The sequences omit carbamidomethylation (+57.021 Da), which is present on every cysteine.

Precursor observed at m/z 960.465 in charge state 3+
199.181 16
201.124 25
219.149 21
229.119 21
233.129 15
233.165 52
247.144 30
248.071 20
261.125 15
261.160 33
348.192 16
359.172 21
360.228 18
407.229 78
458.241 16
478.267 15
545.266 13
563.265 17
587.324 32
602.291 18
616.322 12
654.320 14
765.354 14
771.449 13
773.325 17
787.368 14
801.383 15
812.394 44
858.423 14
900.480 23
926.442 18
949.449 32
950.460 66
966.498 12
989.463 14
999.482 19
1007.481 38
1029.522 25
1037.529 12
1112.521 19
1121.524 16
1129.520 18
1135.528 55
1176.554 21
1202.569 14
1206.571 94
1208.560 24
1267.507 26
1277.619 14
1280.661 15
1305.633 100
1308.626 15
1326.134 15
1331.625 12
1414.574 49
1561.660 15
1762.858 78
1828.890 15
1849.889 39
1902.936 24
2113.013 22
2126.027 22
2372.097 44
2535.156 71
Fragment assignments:
- y5, 587.324
- y7 +AI, 771.449
- y8 +E, 900.480
- y9 +E, 1029.522
- b5, 616.322
- b10, 1202.569
- b11 +E, 1331.625
- b13^2 +LE, 787.368
Peptide: AHFFLGQCQLELENYEEAIGNLQR
Estimated probability: 90%
PTMs: only the fixed ones
Molecular formula: C127H191N35O40S
Theoretical neutral mass: 2878.3708 Da
Protein match: E3 ubiquitin-protein ligase CHIP isoform X1 (stub1, A0AC58IPG1)
Protein's organism: Danio rerio
Neutral mass: 2878.373 Da
Order not shown by the fragments: A1-L5, G6-L10, L12-E13, N14-Y15, A18-I19, G20-R24

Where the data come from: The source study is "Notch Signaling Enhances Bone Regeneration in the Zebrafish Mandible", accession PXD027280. The sample was obtained from Danio rerio. The sample: material: regenerating mandible tissue. The digest was prepared with trypsin. These spectra were measured on Q Exactive HF. Fragments with a clear isotope pattern were recalculated as singly charged ions.